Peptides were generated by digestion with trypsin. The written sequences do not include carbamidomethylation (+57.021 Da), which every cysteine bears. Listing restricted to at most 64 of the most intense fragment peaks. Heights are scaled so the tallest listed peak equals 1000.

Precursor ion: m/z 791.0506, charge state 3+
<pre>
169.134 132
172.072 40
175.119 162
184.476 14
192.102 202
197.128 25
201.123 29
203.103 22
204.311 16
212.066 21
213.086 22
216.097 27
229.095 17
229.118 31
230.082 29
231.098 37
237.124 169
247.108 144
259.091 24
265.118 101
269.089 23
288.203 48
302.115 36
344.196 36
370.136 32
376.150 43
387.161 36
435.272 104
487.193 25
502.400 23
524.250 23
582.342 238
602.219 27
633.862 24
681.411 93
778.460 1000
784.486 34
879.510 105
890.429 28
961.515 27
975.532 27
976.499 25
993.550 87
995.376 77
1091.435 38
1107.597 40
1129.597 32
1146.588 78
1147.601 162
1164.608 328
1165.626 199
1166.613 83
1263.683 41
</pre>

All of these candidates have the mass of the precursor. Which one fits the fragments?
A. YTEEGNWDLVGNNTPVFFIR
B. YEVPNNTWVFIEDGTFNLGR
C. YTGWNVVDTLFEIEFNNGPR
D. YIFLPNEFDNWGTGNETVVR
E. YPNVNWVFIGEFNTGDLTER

A
In terms of matched b and y ions, the counts are 13 for A, 1 for B, 2 for C, 1 for D and 1 for E.

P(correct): 0.99
Assignments: 175.119: y1 | 288.203: y2 | 435.272: y3 | 582.342: y4 | 681.411: y5 | 778.460: y6 | 879.510: y7 | 993.550: y8 | 1107.597: y9 | 1164.608: y10 | 1263.683: y11 | 265.118: b2 | 995.376: b8 | 975.532: y8-H2O | 1147.601: y10-NH3 | 247.108: b2-H2O | 376.150: b3-H2O | 1091.435: b9-NH3 | 237.124: a2 | 169.134: int(PV-CO) | 172.072: int(GN) | 197.128: int(PV) | 201.123: int(DL-CO) | 203.103: int(TE-CO) | 213.086: int(TE-H2O) | 216.097: int(NT) | 229.095: int(NN) | 229.118: int(DL) | 231.098: int(TE) | 259.091: int(EE) | 302.115: int(WD) | 344.196: int(PVF) | 387.161: int(GNNT) | 487.193: int(EGNW)